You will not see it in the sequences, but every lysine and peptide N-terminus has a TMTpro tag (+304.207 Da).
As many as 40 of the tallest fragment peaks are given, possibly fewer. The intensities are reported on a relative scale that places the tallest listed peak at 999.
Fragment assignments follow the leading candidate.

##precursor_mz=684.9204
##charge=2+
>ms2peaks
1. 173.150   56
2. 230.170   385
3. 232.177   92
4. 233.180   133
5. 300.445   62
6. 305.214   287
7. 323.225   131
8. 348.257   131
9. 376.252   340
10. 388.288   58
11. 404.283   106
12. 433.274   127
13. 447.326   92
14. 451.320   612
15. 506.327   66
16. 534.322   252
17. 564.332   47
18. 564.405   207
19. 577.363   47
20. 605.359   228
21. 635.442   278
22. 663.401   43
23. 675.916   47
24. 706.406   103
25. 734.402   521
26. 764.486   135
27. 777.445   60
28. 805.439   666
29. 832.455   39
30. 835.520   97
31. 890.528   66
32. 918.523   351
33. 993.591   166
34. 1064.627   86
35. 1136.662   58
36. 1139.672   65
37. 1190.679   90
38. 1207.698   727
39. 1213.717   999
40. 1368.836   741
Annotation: y1 = 451.320, y2 = 564.405, y3 = 635.442, y4 = 764.486, y5 = 835.520, y7 = 993.591, b1 = 376.252, b2 = 433.274, b3 = 534.322, b4 = 605.359, b5 = 734.402, b6 = 805.439, b7 = 918.523, a1 = 348.257, a3 = 506.327, a4 = 577.363, a5 = 706.406, a6 = 777.445, a7 = 890.528, p-18^2 = 675.916, p = 1368.836, tag ion = 305.214
Best hit: AGTAEAIK (0.99)
PTMs: only the fixed ones | Error: -0.5 ppm | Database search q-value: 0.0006 | From protein: Glutamine amidotransferase-like class 1 domain-containing protein 3, mitochondrial (GATD3, P0DPI2) | Location: 207-214 | Organism: Homo sapiens | Observed mass: 1367.826 Da

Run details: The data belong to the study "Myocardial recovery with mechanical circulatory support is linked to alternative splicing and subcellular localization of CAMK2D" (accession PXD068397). The origin of the sample is Homo sapiens. The proteins were cleaved with trypsin. The instrument was Q Exactive HF-X. Where isotope peaks gave a fragment's charge, it was converted to its singly charged m/z.